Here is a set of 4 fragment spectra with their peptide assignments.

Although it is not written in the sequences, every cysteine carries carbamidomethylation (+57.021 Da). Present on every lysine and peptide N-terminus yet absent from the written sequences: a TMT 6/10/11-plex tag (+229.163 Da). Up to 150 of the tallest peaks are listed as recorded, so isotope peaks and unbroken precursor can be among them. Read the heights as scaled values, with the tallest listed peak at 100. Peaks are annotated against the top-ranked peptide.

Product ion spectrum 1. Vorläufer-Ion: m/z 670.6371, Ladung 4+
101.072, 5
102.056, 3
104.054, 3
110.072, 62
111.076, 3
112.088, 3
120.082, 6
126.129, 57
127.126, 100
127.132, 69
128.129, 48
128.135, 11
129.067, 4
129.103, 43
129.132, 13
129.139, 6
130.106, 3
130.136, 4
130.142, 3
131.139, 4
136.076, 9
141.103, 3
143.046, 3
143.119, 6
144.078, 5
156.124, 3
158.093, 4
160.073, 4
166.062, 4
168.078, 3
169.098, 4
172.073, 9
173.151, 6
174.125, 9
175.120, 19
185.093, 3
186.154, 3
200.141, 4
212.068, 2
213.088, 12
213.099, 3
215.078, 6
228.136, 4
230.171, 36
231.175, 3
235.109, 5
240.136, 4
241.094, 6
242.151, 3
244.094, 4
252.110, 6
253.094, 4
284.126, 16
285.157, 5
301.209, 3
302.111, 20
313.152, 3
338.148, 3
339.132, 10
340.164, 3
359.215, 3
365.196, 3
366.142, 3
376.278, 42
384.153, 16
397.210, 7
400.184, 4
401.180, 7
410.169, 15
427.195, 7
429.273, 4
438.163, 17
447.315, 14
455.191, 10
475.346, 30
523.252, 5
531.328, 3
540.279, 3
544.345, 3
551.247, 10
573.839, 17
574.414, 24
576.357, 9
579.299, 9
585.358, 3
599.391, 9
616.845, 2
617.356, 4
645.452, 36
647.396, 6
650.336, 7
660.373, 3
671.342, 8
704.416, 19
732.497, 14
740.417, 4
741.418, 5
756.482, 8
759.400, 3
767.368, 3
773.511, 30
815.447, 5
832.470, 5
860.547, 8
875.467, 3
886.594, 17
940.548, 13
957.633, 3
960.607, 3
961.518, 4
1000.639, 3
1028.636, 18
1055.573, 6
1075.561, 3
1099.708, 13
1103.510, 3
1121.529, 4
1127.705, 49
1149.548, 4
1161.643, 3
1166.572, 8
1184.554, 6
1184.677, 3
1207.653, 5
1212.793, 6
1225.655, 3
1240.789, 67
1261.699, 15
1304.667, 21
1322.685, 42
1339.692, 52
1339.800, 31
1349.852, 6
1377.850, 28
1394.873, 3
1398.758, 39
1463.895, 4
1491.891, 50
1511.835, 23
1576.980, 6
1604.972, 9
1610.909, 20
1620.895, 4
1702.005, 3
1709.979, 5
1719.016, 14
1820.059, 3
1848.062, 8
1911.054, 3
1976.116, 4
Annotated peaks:
101.072  imm. Q
102.056  imm. E
104.054  imm. M
110.072  imm. H
111.076  imm. H isotope
126.129  tag reporter
127.126  tag reporter
127.132  tag reporter
128.129  tag reporter
128.135  tag reporter
129.132  tag reporter
129.139  tag reporter
130.136  tag reporter
130.142  tag reporter
131.139  tag reporter
230.171  cleaved tag
231.175  cleaved tag isotope
301.209  b1
365.196  IHN internal
376.278  y1
447.315  y2
576.357  y3
647.396  y4
704.416  y5
815.447  y6-NH3
832.470  y6
860.547  b4
961.518  y7
1000.639  a6
1028.636  b6
1075.561  y8
1099.708  a7
1127.705  b7
1212.793  a8
1240.789  b8
1349.852  a9
1377.850  b9
1463.895  a10
1491.891  b10
1576.980  a11
1604.972  b11
1702.005  b12-NH3
1719.016  b12
1820.059  a13
1848.062  b13
1976.116  b14
Proposed sequence: AMAKPAVIHNINEQGAEAK
Confidence: 0.99
Explained intensity: 47%
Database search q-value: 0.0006

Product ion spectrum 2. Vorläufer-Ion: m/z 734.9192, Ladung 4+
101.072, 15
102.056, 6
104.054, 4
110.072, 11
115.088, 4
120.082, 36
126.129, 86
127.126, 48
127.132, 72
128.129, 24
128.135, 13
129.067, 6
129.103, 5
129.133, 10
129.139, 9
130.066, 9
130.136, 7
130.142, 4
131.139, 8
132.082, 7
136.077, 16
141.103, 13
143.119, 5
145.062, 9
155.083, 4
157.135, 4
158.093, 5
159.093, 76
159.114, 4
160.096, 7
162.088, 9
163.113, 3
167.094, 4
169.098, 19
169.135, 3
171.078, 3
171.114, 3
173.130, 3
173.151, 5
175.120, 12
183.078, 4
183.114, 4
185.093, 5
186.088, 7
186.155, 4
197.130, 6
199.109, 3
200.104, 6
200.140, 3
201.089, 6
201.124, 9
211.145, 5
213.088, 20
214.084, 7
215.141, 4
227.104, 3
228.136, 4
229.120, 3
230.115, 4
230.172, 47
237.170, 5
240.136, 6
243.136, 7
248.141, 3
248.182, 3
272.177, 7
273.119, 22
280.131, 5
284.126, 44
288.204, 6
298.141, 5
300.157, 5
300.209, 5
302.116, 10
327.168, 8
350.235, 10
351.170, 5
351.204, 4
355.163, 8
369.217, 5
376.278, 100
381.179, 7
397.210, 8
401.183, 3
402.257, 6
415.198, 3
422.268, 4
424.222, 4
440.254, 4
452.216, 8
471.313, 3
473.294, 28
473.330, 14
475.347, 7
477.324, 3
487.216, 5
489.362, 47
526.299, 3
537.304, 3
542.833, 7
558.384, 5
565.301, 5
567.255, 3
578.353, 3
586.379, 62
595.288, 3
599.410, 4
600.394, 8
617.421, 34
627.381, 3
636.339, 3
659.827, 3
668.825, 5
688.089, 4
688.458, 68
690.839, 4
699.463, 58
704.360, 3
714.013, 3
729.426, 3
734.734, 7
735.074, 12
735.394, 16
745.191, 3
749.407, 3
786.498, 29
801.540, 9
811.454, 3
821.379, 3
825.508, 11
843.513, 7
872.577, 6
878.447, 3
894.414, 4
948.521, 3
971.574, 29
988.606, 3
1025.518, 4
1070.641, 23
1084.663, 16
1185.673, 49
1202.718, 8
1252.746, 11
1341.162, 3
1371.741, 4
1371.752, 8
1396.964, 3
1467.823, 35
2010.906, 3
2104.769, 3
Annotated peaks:
101.072  imm. Q
102.056  imm. E
126.129  tag reporter
127.126  tag reporter
127.132  tag reporter
128.129  tag reporter
128.135  tag reporter
129.133  tag reporter
129.139  tag reporter
130.136  tag reporter
130.142  tag reporter
131.139  tag reporter
141.103  AP-CO internal
145.062  SG internal
158.093  GQ-CO internal
159.093  imm. W
160.096  imm. W isotope
169.098  AP internal
173.130  LS-CO internal
183.078  EA-H2O internal
183.114  LS-H2O internal
185.093  PD-CO internal
186.088  GQ internal
200.104  AQ internal
200.140  QV-CO internal
201.089  EA internal
201.124  LS internal
213.088  PD internal
215.141  IE-CO internal
228.136  QV internal
230.172  cleaved tag
240.136  APA internal
243.136  IE internal
273.119  SGQ internal
280.131  EAP-H2O internal
284.126  APD internal
298.141  EAP internal
300.157  DAI internal
302.116  DW internal
355.163  APDA internal
376.278  y1
381.179  PAPD internal
397.210  PDAI internal
401.183  VDW internal
402.257  b2
415.198  DWI internal
452.216  PAPDA internal
473.294  b3
489.362  y2
542.833  y8²⁺
558.384  a4
565.301  PAPDAI internal
578.353  y9²⁺
586.379  b4
599.410  y3-H2O
600.394  y3-NH3
617.421  y3
688.458  y4
699.463  b5
786.498  b6
801.540  y5
825.508  b7-H2O
843.513  b7
872.577  y6
971.574  b8
1070.641  b9
1084.663  y8
1185.673  b10
1252.746  y10
1371.752  b11
1467.823  b12-NH3
Proposed sequence: TAALLSGQVDWIEAPAPDAIAQIK
Confidence: 0.99
Explained intensity: 76%
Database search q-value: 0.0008

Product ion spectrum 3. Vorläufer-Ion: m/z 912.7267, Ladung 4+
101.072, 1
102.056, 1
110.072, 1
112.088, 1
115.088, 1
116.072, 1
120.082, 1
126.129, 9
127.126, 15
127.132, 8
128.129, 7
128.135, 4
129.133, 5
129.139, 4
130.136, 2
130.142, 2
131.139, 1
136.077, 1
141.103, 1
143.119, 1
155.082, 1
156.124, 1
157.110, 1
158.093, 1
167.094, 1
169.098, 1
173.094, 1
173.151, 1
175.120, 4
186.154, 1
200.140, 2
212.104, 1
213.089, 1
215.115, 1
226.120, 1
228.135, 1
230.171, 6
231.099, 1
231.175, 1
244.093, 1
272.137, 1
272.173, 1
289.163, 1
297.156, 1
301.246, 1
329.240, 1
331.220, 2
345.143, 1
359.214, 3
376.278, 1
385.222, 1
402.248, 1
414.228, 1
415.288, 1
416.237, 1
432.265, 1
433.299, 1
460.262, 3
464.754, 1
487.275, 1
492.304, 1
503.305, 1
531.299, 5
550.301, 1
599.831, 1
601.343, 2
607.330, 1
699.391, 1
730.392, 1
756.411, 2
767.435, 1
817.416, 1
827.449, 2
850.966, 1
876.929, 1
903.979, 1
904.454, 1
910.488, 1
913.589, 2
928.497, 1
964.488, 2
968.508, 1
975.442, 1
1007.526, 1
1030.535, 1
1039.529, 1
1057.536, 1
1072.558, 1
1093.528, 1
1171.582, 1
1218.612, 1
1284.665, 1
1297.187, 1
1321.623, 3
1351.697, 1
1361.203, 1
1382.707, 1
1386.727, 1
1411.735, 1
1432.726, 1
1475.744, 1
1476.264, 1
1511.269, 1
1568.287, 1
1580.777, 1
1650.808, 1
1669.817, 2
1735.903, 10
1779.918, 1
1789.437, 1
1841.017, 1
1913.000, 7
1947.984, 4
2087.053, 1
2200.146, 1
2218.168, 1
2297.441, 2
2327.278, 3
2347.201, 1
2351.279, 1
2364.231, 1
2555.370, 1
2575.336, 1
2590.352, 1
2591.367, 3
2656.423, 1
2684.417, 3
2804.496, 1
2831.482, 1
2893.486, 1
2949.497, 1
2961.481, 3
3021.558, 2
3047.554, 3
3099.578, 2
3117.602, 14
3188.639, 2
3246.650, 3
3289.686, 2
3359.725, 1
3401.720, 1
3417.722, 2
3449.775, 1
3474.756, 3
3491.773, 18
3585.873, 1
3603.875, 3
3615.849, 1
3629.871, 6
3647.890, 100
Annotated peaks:
101.072  imm. Q
102.056  imm. E
112.088  imm. R-NH3
120.082  imm. F
126.129  tag reporter
127.126  tag reporter
127.132  tag reporter
128.129  tag reporter
128.135  tag reporter
129.133  tag reporter
129.139  tag reporter
130.136  tag reporter
130.142  tag reporter
131.139  tag reporter
157.110  y1-H2O
158.093  y1-NH3
175.120  y1
215.115  y2-NH3
226.120  PAG internal
228.135  IGG internal
230.171  cleaved tag
231.175  cleaved tag isotope
272.137  y3-NH3
289.163  y3
297.156  APAG internal
331.220  a1
345.143  TEN internal
359.214  b1
385.222  y4-NH3
402.248  y4
432.265  a2
460.262  b2
503.305  a3
531.299  b3
601.343  y6
699.391  b5
730.392  y7
756.411  b6
817.416  y8
827.449  b7
850.966  b14²⁺
910.488  b8-H2O
928.497  b8
964.488  y9
1007.526  y26³⁺
1039.529  b9-H2O
1057.536  b9
1093.528  y10
1171.582  b10
1284.665  b11
1321.623  y12
1351.697  y22-H2O²⁺
1735.903  y14
1913.000  b16
1947.984  y16
2087.053  y17-NH3
2200.146  y18-NH3
2327.278  b18
2347.201  y19-NH3
2364.231  y19
2555.370  b20
2591.367  y21
2656.423  a21
2684.417  b21
2831.482  b22
2949.497  y25
3047.554  b24
3099.578  y27-H2O
3117.602  y27
3188.639  y28
3246.650  b26
3289.686  y29
3359.725  b27
3647.890  parent
Proposed sequence: ETAPAGATENLFLRPDGKPMEFSEAQIGGR
Confidence: 0.90
Explained intensity: 77%
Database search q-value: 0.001

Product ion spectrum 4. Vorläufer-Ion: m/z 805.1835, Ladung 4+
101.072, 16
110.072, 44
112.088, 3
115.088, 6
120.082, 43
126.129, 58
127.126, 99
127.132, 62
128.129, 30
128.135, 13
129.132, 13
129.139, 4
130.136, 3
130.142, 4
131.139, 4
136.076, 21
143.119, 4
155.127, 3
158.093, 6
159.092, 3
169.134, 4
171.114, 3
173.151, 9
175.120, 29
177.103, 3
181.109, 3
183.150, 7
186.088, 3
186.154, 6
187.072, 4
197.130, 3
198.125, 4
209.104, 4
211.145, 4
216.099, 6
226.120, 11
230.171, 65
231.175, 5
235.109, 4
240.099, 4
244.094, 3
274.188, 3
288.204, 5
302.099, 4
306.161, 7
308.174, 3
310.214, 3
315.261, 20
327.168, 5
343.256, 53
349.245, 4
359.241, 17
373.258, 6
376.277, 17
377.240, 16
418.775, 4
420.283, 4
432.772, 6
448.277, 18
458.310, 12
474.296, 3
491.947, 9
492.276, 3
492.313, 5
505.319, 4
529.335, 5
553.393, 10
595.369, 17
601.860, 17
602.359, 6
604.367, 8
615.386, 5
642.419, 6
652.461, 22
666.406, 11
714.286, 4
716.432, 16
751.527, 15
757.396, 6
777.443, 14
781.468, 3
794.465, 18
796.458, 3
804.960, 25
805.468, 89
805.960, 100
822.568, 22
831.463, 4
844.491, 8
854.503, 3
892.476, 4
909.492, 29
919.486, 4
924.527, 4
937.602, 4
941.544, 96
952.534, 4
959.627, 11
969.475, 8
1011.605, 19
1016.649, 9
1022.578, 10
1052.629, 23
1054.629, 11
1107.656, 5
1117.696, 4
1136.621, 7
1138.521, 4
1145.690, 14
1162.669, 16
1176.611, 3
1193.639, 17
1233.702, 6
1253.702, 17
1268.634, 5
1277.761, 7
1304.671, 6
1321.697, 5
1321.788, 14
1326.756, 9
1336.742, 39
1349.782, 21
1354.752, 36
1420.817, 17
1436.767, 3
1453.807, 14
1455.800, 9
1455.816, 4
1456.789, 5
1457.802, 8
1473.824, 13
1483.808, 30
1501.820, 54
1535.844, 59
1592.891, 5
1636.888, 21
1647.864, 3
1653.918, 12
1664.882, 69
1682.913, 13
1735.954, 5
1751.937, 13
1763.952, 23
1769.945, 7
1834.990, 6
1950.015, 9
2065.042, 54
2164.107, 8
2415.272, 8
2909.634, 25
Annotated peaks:
101.072  imm. Q
110.072  imm. H
112.088  imm. R-NH3
120.082  imm. F
126.129  tag reporter
127.126  tag reporter
127.132  tag reporter
128.129  tag reporter
128.135  tag reporter
129.132  tag reporter
129.139  tag reporter
130.136  tag reporter
130.142  tag reporter
131.139  tag reporter
136.076  imm. Y
143.119  VA-CO internal
158.093  y1-NH3
171.114  VA internal
175.120  y1
183.150  LP-CO internal
187.072  AD internal
198.125  PQ-CO internal
211.145  LP internal
216.099  NT internal
226.120  PQ internal
230.171  cleaved tag
231.175  cleaved tag isotope
274.188  y2
302.099  ADD internal
310.214  VLP internal
327.168  PQT internal
373.258  y3
615.386  y5
716.432  y6
844.491  y7
909.492  b12-NH3²⁺
937.602  b4
941.544  y8
1052.629  b5
1054.629  y9
1253.702  b7
1326.756  a8
1336.742  b8-H2O
1354.752  b8
1436.767  y13-H2O
1473.824  a9
1483.808  b9-H2O
1501.820  b9
1535.844  y14-H2O
1636.888  a10
1647.864  b10-NH3
1664.882  b10
1735.954  a11
1763.952  b11
1834.990  b12
1950.015  b13
2065.042  b14
2164.107  b15
Proposed sequence: VNKHDSNTFYVADDVLPQTLEVVR
Confidence: 0.99
Explained intensity: 55%
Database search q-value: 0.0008

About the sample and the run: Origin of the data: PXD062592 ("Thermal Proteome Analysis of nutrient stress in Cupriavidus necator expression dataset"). The sample derives from Cupriavidus necator H16. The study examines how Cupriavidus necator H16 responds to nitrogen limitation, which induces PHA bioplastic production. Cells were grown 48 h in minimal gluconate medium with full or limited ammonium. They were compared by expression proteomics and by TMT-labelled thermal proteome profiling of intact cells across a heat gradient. Proteolysis was carried out with trypsin. Measured on Q Exactive. Charge deconvolution was applied to those fragments whose charge was readable.